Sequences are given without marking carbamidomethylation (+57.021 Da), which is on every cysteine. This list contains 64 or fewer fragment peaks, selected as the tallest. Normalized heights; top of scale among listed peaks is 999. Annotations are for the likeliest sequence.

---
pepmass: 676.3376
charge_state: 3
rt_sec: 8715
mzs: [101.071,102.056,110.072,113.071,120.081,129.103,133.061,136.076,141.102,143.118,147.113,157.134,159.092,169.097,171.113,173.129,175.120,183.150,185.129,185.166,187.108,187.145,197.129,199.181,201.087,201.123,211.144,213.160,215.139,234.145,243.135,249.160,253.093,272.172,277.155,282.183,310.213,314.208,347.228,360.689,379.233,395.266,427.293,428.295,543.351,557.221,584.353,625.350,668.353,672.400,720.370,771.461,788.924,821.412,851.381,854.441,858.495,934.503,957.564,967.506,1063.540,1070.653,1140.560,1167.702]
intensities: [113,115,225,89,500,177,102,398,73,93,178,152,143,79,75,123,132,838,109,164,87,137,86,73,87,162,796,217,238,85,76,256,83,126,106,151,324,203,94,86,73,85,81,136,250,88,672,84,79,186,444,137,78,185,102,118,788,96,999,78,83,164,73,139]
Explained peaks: imm E (102.056) | imm F (120.081) | y1-H2O (129.103) | imm Y (136.076) | y1 (147.113) | a2 (249.160) | b2 (277.155) | y6(2+) (360.689) | y6 (720.370) | y7 (821.412) | b8 (851.381) | y8 (934.503) | y9 (1063.540)
Putative peptide: LYSASDDVIELTPTNFNK, probability 90%
Modifications: none
Formula: C90H139N21O32
Monoisotopic mass: 2025.9895 Da
Cleavages seen: 7 of 17
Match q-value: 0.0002
Neutral mass: 2025.991 Da
Order taken from the database: L1-Y2, S3-V8, P13-N17

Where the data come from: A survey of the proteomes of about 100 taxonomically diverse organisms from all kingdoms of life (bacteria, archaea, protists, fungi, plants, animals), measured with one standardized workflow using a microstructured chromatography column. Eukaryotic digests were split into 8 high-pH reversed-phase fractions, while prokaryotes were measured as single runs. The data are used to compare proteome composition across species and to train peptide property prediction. Recorded for this sample: organism: Gallus gallus; fraction: high-pH fraction 7. Enzyme used for proteolysis: trypsin. Fragmentation by HCD; spectra measured on Q Exactive.